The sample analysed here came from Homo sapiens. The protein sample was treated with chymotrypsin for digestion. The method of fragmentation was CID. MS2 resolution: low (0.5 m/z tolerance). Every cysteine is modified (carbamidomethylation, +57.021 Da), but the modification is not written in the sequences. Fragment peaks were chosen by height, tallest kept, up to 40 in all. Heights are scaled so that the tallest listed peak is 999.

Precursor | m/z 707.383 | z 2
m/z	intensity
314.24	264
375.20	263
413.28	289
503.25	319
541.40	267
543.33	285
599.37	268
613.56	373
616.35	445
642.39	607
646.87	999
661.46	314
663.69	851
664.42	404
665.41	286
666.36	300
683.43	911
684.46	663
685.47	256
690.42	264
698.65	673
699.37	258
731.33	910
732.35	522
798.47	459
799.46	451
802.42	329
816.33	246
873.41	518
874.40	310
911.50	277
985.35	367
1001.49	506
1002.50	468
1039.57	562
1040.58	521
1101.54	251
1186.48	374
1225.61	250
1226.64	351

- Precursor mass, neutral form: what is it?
  1412.751 Da. Working: subtract the proton mass 1.00728 from the m/z, then multiply by 2.

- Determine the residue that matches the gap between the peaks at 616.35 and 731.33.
  The spacing comes out at 114.98. That corresponds to aspartate (D), residue mass 115.03.

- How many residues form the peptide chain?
  Number of residues: 14.

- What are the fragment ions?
  314.24: b3; 375.20: y4; 413.28: b4; 503.25: y5; 541.40: b5; 599.37: y6-17; 616.35: y6; 666.36: b7-17; 683.43: b7; 698.65: precursor-18^2+; 731.33: y7; 732.35: y7 13C; 798.47: b8; 802.42: y8; 873.41: y9; 874.40: y9 13C; 911.50: b9; 1001.49: y10; 1039.57: b10; 1225.61: b12

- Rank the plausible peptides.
  TLVVQAADLQGEGL
ID confidence: very high

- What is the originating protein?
  Cadherin-1 (CDH1, P12830), residues 342 to 355.

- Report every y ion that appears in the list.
  y4, y5, y6, y7, y8, y9 and y10.

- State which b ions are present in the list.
  b3, b4, b5, b7, b8, b9, b10 and b12.